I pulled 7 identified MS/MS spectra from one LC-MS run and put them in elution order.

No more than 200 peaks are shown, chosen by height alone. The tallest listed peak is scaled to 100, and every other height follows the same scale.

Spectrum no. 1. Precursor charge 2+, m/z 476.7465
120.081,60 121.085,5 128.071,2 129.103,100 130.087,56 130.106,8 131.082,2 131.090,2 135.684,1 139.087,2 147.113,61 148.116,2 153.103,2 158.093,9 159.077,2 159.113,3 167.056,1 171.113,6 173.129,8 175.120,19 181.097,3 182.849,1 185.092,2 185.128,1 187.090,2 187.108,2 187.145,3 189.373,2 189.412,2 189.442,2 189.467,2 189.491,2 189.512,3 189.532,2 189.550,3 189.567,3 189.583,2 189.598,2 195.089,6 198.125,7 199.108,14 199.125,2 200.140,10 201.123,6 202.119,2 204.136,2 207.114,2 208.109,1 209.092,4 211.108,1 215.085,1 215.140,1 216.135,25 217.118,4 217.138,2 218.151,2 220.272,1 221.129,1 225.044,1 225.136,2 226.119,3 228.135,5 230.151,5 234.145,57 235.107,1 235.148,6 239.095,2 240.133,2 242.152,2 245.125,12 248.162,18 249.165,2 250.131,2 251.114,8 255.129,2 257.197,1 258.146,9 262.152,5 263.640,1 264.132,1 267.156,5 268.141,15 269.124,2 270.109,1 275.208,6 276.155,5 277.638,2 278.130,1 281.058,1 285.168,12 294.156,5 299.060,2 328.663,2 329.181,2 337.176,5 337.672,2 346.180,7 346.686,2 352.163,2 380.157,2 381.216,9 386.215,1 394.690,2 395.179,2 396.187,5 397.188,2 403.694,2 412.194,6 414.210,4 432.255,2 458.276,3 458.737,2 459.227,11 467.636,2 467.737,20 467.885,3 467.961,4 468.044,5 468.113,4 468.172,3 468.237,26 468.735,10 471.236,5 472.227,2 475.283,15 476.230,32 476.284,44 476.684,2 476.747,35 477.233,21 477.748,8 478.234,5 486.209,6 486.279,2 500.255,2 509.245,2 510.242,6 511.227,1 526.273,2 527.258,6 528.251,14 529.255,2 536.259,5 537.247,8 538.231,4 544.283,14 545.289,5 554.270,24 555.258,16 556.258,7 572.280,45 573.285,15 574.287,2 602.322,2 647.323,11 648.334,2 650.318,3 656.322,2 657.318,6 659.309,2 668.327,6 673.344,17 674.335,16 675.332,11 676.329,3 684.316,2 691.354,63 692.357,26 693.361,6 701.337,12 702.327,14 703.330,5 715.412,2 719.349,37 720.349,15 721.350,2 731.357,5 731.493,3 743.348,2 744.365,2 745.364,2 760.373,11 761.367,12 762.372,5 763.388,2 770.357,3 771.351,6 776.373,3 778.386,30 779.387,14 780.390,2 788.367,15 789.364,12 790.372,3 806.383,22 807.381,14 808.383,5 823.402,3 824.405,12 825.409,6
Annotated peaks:
m/z 147.113: y1
m/z 234.145: y2
m/z 381.216: y3
m/z 668.327: y6
m/z 285.168: b2
m/z 414.210: b3
m/z 471.236: b4
m/z 572.280: b5
m/z 719.349: b6
m/z 806.383: b7
m/z 403.694: b7++
m/z 129.103: y1-H2O
m/z 130.087: y1-NH3
m/z 216.135: y2-H2O
m/z 217.118: y2-NH3
m/z 650.318: y6-H2O
m/z 267.156: b2-H2O
m/z 268.141: b2-NH3
m/z 554.270: b5-H2O
m/z 555.258: b5-NH3
m/z 277.638: b5-H2O++
m/z 278.130: b5-NH3++
m/z 701.337: b6-H2O
m/z 702.327: b6-NH3
m/z 788.367: b7-H2O
m/z 394.690: b7-H2O++
m/z 395.179: b7-NH3++
m/z 386.215: a3
m/z 544.283: a5
m/z 691.354: a6
m/z 778.386: a7
m/z 468.237: precursor-NH3++
m/z 476.747: precursor++
m/z 131.082: internal GT-CO
m/z 159.077: internal GT
m/z 207.114: internal FS-CO
m/z 235.107: internal FS
m/z 120.081: imm(F)
m/z 121.085: imm(F) 13C
m/z 130.106: y1-H2O 13C
m/z 131.090: y1-NH3 13C
m/z 148.116: y1 13C
m/z 217.138: y2-H2O 13C
m/z 235.148: y2 13C
m/z 468.735: precursor-NH3++ 13C
m/z 545.289: a5 13C
m/z 556.258: b5-NH3 13C
m/z 573.285: b5 13C
m/z 574.287: b5 13C2
m/z 692.357: a6 13C
m/z 693.361: a6 13C2
m/z 703.330: b6-NH3 13C
m/z 720.349: b6 13C
m/z 721.350: b6 13C2
m/z 779.387: a7 13C
m/z 780.390: a7 13C2
m/z 789.364: b7-H2O 13C
m/z 790.372: b7-H2O 13C2
m/z 807.381: b7 13C
m/z 808.383: b7 13C2
Candidate peptides:
- QREGTFSK - 0.99

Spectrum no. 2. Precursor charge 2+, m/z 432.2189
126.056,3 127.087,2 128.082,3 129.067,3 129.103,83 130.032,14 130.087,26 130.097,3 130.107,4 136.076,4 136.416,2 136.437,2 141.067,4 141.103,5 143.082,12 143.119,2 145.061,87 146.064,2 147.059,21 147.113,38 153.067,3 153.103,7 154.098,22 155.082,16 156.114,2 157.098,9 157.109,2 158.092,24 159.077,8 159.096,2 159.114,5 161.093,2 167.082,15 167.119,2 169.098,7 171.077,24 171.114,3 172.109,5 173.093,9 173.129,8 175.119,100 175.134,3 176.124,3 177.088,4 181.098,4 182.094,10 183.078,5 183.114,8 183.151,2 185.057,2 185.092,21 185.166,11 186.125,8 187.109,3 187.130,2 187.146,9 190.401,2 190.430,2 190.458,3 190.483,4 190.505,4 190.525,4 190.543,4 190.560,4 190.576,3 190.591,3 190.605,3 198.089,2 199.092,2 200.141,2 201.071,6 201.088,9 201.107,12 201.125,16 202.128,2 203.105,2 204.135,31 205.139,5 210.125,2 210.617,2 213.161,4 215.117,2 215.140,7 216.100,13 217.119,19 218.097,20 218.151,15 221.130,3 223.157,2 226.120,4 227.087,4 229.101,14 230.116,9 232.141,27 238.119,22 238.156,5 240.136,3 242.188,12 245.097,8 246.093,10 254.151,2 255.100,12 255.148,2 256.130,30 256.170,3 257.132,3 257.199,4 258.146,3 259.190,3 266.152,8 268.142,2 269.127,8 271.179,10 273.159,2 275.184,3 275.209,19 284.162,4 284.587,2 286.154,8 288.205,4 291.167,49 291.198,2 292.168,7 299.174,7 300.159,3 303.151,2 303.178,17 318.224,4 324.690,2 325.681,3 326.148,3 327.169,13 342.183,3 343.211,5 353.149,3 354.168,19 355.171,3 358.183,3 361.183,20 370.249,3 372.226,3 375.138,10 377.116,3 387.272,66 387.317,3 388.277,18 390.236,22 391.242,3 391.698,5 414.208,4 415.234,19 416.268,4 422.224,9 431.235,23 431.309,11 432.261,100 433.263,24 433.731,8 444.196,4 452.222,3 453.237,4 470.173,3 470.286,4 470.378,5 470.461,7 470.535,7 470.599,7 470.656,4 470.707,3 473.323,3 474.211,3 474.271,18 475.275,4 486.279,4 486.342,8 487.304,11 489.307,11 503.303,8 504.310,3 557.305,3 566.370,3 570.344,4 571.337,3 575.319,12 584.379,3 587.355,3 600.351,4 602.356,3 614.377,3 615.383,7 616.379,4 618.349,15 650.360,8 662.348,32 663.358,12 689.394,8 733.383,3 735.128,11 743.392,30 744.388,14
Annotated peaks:
m/z 147.113: y1
m/z 204.135: y2
m/z 291.167: y3
m/z 390.236: y4
m/z 489.307: y5
m/z 618.349: y6
m/z 689.394: y7
m/z 246.093: b2
m/z 375.138: b3
m/z 474.211: b4
m/z 129.103: y1-H2O
m/z 130.087: y1-NH3
m/z 186.125: y2-H2O
m/z 187.109: y2-NH3
m/z 273.159: y3-H2O
m/z 372.226: y4-H2O
m/z 147.059: a1
m/z 218.097: a2
m/z 187.130: y2-H2O 13C
m/z 205.139: y2 13C
m/z 292.168: y3 13C
m/z 391.242: y4 13C
Candidate peptides:
- C[+71.0371]AEVVSGK - 0.90

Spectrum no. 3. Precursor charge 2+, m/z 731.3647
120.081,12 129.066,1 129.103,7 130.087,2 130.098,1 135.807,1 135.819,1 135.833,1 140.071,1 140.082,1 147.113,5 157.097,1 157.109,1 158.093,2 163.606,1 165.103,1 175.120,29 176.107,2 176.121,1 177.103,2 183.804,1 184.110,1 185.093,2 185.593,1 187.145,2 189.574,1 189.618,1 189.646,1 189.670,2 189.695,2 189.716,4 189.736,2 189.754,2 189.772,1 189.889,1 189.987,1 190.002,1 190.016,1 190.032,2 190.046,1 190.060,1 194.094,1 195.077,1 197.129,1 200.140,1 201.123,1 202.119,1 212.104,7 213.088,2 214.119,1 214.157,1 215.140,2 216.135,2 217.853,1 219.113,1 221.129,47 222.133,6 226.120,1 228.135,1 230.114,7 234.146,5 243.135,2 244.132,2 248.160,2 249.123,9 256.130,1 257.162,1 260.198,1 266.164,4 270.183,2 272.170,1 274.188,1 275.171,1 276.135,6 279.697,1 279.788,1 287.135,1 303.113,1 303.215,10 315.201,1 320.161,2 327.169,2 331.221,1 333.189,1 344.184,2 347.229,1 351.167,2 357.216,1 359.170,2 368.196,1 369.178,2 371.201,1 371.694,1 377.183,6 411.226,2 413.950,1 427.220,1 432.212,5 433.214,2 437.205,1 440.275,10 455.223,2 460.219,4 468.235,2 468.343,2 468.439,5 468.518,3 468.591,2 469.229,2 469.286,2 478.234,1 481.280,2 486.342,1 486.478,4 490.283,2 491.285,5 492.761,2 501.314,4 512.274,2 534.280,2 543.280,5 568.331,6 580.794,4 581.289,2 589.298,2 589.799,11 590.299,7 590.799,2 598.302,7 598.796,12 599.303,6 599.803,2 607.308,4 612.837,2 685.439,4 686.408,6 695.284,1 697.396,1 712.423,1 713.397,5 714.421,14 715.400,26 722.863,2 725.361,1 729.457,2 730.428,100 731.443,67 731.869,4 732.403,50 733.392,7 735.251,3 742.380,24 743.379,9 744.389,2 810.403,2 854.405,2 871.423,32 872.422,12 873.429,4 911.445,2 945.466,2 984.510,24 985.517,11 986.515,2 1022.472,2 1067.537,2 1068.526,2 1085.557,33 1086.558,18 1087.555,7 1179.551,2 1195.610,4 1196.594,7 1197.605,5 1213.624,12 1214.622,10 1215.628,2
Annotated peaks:
m/z 175.120: y1
m/z 303.215: y2
m/z 440.275: y3
m/z 568.331: y4
m/z 742.380: y5
m/z 371.694: y5++
m/z 871.423: y6
m/z 984.510: y7
m/z 492.761: y7++
m/z 1085.557: y8
m/z 543.280: y8++
m/z 1213.624: y9
m/z 607.308: y9++
m/z 249.123: b2
m/z 377.183: b3
m/z 478.234: b4
m/z 1022.472: b8
m/z 157.109: y1-H2O
m/z 158.093: y1-NH3
m/z 725.361: y5-NH3
m/z 854.405: y6-NH3
m/z 1067.537: y8-H2O
m/z 1068.526: y8-NH3
m/z 534.280: y8-H2O++
m/z 1195.610: y9-H2O
m/z 1196.594: y9-NH3
m/z 598.302: y9-H2O++
m/z 598.796: y9-NH3++
m/z 359.170: b3-H2O
m/z 460.219: b4-H2O
m/z 221.129: a2
m/z 722.863: precursor-NH3++
m/z 187.145: internal TL-CO
m/z 197.129: internal TL-H2O
m/z 202.119: internal QT-CO
m/z 212.104: internal QT-H2O
m/z 215.140: internal TL
m/z 230.114: internal QT
m/z 243.135: internal LE
m/z 266.164: internal HK
m/z 276.135: internal FQ
m/z 303.113: internal C[+71.0371]Q
m/z 344.184: internal TLE
m/z 120.081: imm(F)
m/z 176.121: y1 13C
m/z 222.133: a2 13C
m/z 599.303: y9-NH3++ 13C
m/z 599.803: y9-NH3++ 13C2
m/z 743.379: y5 13C
m/z 744.389: y5 13C2
m/z 872.422: y6 13C
m/z 873.429: y6 13C2
m/z 985.517: y7 13C
m/z 986.515: y7 13C2
m/z 1086.558: y8 13C
m/z 1087.555: y8 13C2
m/z 1197.605: y9-NH3 13C
m/z 1214.622: y9 13C
m/z 1215.628: y9 13C2
Candidate peptides:
- TFQTLEC[+71.0371]QHKR - 0.90

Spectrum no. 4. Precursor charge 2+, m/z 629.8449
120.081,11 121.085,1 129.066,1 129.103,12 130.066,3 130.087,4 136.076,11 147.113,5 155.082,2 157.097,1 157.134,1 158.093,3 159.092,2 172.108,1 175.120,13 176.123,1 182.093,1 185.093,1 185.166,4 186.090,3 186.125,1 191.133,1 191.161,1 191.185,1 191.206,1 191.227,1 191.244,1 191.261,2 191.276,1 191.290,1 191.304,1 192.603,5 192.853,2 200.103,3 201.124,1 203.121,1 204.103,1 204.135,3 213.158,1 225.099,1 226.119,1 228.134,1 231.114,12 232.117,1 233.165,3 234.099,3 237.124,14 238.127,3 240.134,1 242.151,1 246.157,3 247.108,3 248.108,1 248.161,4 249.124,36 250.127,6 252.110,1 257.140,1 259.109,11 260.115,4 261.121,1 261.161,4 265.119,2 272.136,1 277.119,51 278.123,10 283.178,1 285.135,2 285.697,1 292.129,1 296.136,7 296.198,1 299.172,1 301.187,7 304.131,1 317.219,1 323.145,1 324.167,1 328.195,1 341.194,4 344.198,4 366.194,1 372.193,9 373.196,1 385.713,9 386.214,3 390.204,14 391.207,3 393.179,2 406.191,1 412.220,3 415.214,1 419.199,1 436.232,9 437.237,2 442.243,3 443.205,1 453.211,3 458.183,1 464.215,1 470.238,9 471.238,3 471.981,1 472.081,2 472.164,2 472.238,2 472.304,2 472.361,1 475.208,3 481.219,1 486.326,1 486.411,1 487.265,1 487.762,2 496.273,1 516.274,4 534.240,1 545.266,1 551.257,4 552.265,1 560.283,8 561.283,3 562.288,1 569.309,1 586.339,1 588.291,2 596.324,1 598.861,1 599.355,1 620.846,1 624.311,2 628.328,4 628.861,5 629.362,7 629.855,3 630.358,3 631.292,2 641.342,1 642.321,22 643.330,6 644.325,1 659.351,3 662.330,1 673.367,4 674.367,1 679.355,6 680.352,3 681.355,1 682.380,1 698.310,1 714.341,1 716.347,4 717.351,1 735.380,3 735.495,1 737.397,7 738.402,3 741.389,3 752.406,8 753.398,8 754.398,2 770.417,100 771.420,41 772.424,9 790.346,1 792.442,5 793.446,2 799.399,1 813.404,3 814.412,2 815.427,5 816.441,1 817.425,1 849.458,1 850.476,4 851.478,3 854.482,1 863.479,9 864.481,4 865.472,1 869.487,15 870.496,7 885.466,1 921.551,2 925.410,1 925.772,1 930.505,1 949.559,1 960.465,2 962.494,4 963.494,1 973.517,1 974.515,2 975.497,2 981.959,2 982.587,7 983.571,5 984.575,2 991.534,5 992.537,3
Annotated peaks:
m/z 147.113: y1
m/z 204.135: y2
m/z 301.187: y3
m/z 586.339: y5
m/z 770.417: y7
m/z 385.713: y7++
m/z 869.487: y8
m/z 277.119: b2
m/z 390.204: b3
m/z 129.103: y1-H2O
m/z 130.087: y1-NH3
m/z 186.125: y2-H2O
m/z 283.178: y3-H2O
m/z 412.220: y4-H2O
m/z 569.309: y5-NH3
m/z 752.406: y7-H2O
m/z 753.398: y7-NH3
m/z 259.109: b2-H2O
m/z 372.193: b3-H2O
m/z 249.124: a2
m/z 155.082: internal PG
m/z 157.097: internal PS-CO
m/z 185.093: internal PS
m/z 185.166: internal LV-CO
m/z 213.158: internal LV
m/z 233.165: internal FL-CO
m/z 261.161: internal FL
m/z 341.194: internal PSR
m/z 470.238: internal PSRE
m/z 624.311: internal PSREPG
m/z 120.081: imm(F)
m/z 121.085: imm(F) 13C
m/z 250.127: a2 13C
m/z 260.115: b2-H2O 13C
m/z 261.121: b2-H2O 13C2
m/z 278.123: b2 13C
m/z 373.196: b3-H2O 13C
m/z 386.214: y7++ 13C
m/z 391.207: b3 13C
m/z 471.238: internal PSRE 13C
m/z 754.398: y7-NH3 13C
m/z 771.420: y7 13C
m/z 772.424: y7 13C2
m/z 870.496: y8 13C
Candidate peptides:
- EFLVPSREPGK - 0.99

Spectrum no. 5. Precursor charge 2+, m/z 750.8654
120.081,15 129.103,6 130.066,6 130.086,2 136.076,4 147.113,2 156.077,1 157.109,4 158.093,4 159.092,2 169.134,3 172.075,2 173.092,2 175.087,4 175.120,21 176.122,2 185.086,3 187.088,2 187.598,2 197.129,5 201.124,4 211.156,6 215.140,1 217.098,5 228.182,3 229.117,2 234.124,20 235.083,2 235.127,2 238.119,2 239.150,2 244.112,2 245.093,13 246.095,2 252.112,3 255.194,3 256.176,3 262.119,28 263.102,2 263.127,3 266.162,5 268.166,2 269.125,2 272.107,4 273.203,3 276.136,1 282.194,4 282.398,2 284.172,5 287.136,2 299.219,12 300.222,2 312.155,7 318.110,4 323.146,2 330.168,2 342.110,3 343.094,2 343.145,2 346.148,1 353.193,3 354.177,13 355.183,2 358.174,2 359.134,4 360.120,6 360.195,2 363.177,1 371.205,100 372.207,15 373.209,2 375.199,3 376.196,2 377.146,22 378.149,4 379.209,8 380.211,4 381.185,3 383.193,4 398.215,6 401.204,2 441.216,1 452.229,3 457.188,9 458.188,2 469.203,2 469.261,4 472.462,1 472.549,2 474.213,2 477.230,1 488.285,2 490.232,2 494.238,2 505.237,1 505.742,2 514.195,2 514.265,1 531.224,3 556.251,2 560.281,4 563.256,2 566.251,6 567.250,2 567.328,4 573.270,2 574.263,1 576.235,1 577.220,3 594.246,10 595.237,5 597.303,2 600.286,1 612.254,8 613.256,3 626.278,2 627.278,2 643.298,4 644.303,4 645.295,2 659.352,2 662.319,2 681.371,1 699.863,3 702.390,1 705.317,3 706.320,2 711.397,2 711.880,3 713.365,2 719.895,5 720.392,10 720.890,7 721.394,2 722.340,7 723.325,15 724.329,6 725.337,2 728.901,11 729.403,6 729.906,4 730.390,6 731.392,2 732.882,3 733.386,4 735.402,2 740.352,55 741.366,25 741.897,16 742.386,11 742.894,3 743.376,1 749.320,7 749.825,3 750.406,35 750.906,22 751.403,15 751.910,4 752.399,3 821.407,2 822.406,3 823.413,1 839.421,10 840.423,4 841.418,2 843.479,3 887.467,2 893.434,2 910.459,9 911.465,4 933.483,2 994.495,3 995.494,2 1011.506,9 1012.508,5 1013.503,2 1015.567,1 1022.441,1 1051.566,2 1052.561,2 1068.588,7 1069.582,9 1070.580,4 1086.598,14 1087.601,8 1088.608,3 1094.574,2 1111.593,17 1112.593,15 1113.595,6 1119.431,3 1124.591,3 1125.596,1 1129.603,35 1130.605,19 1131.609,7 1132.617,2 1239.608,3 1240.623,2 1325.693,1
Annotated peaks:
m/z 147.113: y1
m/z 284.172: y2
m/z 398.215: y3
m/z 643.298: y5
m/z 740.352: y6
m/z 839.421: y7
m/z 910.459: y8
m/z 1011.506: y9
m/z 1124.591: y10
m/z 1239.608: y11
m/z 262.119: b2
m/z 377.146: b3
m/z 490.232: b4
m/z 662.319: b6
m/z 129.103: y1-H2O
m/z 130.086: y1-NH3
m/z 266.162: y2-H2O
m/z 381.185: y3-NH3
m/z 452.229: y4-NH3
m/z 626.278: y5-NH3
m/z 723.325: y6-NH3
m/z 893.434: y8-NH3
m/z 244.112: b2-H2O
m/z 245.093: b2-NH3
m/z 359.134: b3-H2O
m/z 360.120: b3-NH3
m/z 573.270: b5-H2O
m/z 645.295: b6-NH3
m/z 743.376: b7-H2O
m/z 234.124: a2
m/z 268.166: internal AVP
m/z 312.155: internal DLT-H2O
m/z 323.146: internal ANH
m/z 330.168: internal DLT
m/z 343.145: internal PC[+71.0371]A
m/z 401.204: internal DLTA
m/z 457.188: internal PC[+71.0371]AN
m/z 594.246: internal PC[+71.0371]ANH
m/z 120.081: imm(F)
m/z 235.127: a2 13C
m/z 246.095: b2-NH3 13C
m/z 378.149: b3 13C
m/z 458.188: internal PC[+71.0371]AN 13C
m/z 724.329: y6-NH3 13C
m/z 725.337: y6-NH3 13C2
m/z 840.423: y7 13C
m/z 911.465: y8 13C
m/z 1012.508: y9 13C
m/z 1013.503: y9 13C2
m/z 1125.596: y10 13C
Candidate peptides:
- NFDLTAVPC[+71.0371]ANHK - 0.90

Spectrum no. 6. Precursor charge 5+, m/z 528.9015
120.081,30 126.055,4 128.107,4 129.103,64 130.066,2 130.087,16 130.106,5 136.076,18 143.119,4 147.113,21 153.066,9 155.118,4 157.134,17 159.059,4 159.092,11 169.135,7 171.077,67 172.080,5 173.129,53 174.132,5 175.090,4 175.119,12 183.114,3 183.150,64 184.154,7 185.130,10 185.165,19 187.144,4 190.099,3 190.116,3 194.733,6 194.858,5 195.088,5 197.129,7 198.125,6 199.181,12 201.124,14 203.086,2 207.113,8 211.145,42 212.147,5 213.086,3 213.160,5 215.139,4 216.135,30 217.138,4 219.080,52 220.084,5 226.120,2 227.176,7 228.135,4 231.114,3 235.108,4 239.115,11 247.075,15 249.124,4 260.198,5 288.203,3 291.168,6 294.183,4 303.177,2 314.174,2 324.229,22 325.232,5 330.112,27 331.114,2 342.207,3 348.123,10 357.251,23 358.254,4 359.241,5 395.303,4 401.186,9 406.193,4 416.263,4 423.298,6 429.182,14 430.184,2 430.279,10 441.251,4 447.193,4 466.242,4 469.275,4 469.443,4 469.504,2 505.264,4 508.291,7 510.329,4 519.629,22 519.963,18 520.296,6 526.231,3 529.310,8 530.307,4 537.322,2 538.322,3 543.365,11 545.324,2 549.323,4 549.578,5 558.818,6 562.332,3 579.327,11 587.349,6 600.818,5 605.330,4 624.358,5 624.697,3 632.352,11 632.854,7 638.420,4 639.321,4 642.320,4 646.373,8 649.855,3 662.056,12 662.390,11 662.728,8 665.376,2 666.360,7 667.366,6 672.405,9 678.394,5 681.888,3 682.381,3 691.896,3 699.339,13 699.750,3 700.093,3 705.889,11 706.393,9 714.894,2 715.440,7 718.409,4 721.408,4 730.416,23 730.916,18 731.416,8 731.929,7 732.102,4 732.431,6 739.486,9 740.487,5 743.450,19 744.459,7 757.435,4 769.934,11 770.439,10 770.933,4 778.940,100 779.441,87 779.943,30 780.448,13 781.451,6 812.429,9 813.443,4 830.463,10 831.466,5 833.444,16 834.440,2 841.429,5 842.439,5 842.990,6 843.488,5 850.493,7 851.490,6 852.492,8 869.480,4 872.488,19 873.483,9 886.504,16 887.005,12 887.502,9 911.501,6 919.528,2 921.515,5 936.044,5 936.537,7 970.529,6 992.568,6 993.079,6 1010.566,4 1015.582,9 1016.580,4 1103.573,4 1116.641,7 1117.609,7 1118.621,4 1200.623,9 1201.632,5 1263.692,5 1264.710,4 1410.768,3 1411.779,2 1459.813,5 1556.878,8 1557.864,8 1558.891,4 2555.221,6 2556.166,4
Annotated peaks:
m/z 147.113: y1
m/z 260.198: y2
m/z 357.251: y3
m/z 587.349: y5
m/z 715.440: y6
m/z 830.463: y7
m/z 1015.582: y9
m/z 508.291: y9++
m/z 1116.641: y10
m/z 558.818: y10++
m/z 1263.692: y11
m/z 632.352: y11++
m/z 681.888: y12++
m/z 1459.813: y13
m/z 730.416: y13++
m/z 1556.878: y14
m/z 778.940: y14++
m/z 519.629: y14+++
m/z 842.990: y15++
m/z 562.332: y15+++
m/z 886.504: y16++
m/z 936.044: y17++
m/z 624.358: y17+++
m/z 992.568: y18++
m/z 662.056: y18+++
m/z 699.750: y19+++
m/z 732.102: y20+++
m/z 247.075: b2
m/z 348.123: b3
m/z 447.193: b4
m/z 869.480: b8
m/z 813.443: b15++
m/z 129.103: y1-H2O
m/z 130.087: y1-NH3
m/z 469.275: y4-NH3
m/z 721.408: y13-H2O++
m/z 769.934: y14-H2O++
m/z 330.112: b3-H2O
m/z 429.182: b4-H2O
m/z 526.231: b5-H2O
m/z 639.321: b6-H2O
m/z 833.444: b16-NH3++
m/z 219.080: a2
m/z 294.183: internal PPV
m/z 324.229: internal PIL
m/z 423.298: internal VPIL
m/z 441.251: internal PPVF
m/z 510.329: internal PILVS
m/z 120.081: imm(F)
m/z 130.106: y1-H2O 13C
m/z 220.084: a2 13C
m/z 325.232: internal PIL 13C
m/z 331.114: b3-H2O 13C
m/z 358.254: y3 13C
m/z 430.184: b4-H2O 13C
m/z 519.963: y14+++ 13C
m/z 520.296: y14+++ 13C2
m/z 624.697: y17+++ 13C
m/z 632.854: y11++ 13C
m/z 662.390: y18+++ 13C
m/z 662.728: y18+++ 13C2
m/z 730.916: y13++ 13C
m/z 731.416: y13++ 13C2
m/z 732.431: y20+++ 13C
m/z 770.439: y14-H2O++ 13C
m/z 779.441: y14++ 13C
m/z 779.943: y14++ 13C2
m/z 780.448: y14++ 13C3
m/z 831.466: y7 13C
m/z 843.488: y15++ 13C
m/z 887.005: y16++ 13C
m/z 887.502: y16++ 13C2
m/z 936.537: y17++ 13C
m/z 1016.580: y9 13C
Candidate peptides:
- DMTVPILVSKPPVFTGKDKTEPIK - 0.99

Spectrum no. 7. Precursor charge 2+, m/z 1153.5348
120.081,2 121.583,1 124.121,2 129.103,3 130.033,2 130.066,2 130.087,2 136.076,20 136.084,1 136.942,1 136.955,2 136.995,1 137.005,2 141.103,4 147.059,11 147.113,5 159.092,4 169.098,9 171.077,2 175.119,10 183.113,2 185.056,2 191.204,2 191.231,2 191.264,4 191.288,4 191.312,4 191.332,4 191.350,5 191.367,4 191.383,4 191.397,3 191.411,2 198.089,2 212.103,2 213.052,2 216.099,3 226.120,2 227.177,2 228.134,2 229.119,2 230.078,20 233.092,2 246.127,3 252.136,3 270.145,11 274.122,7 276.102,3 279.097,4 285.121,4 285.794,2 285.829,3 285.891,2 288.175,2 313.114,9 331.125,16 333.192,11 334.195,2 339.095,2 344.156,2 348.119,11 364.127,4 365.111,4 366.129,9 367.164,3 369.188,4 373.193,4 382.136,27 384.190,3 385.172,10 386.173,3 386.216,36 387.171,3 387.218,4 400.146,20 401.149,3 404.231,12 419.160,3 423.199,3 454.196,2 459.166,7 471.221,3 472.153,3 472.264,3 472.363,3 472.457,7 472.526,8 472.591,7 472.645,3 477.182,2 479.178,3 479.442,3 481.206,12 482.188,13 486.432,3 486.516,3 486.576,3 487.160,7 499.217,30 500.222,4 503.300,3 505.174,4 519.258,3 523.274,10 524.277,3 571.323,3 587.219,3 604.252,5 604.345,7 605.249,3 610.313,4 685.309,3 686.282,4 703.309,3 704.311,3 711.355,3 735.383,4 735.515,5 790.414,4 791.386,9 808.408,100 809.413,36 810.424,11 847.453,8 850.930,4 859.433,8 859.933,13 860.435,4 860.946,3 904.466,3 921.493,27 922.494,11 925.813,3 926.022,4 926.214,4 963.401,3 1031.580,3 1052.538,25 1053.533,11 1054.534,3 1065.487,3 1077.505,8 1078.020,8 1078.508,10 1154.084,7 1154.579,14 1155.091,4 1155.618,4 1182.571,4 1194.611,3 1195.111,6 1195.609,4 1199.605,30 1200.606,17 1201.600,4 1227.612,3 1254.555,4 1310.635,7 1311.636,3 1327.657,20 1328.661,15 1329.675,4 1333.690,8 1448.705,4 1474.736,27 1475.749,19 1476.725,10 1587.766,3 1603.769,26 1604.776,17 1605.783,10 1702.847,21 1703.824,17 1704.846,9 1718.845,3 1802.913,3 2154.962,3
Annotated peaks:
m/z 175.119: y1
m/z 386.216: y3
m/z 523.274: y4
m/z 610.313: y5
m/z 711.355: y6
m/z 808.408: y7
m/z 921.493: y8
m/z 1052.538: y9
m/z 1199.605: y10
m/z 1327.657: y11
m/z 1474.736: y12
m/z 1603.769: y13
m/z 1702.847: y14
m/z 230.078: b2
m/z 331.125: b3
m/z 505.174: b4
m/z 604.252: b5
m/z 703.309: b6
m/z 1254.555: b10
m/z 369.188: y3-NH3
m/z 791.386: y7-NH3
m/z 904.466: y8-NH3
m/z 1182.571: y10-NH3
m/z 1310.635: y11-NH3
m/z 213.052: b2-NH3
m/z 313.114: b3-H2O
m/z 487.160: b4-H2O
m/z 587.219: b5-NH3
m/z 685.309: b6-H2O
m/z 686.282: b6-NH3
m/z 198.089: internal NT-H2O
m/z 212.103: internal PN
m/z 216.099: internal NT
m/z 229.119: internal VE
m/z 246.127: internal C[+71.0371]V-CO
m/z 274.122: internal C[+71.0371]V
m/z 276.102: internal TC[+71.0371]
m/z 373.193: internal C[+71.0371]VV
m/z 423.199: internal PTSH
m/z 120.081: imm(F)
m/z 387.218: y3 13C
m/z 524.277: y4 13C
m/z 704.311: b6 13C
m/z 809.413: y7 13C
m/z 922.494: y8 13C
m/z 1053.533: y9 13C
m/z 1054.534: y9 13C2
m/z 1200.606: y10 13C
m/z 1201.600: y10 13C2
m/z 1311.636: y11-NH3 13C
m/z 1328.661: y11 13C
m/z 1329.675: y11 13C2
m/z 1475.749: y12 13C
m/z 1604.776: y13 13C
m/z 1605.783: y13 13C2
Candidate peptides:
- DNTC[+71.0371]VVEFQFMLPTSHPNR - 0.90

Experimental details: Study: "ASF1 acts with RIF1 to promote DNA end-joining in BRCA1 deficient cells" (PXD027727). The sample derives from Homo sapiens. Recorded for this sample: strain: HEK293T; material: cells; genotype: SFB tag knock-in at endogenous RIF1 N-terminus; treatment: bait: SFB-RIF1; extract: soluble fraction, tandem affinity purification. Cleavage enzyme: trypsin. Acquisition details: instrument Q Exactive HF, fragmentation HCD.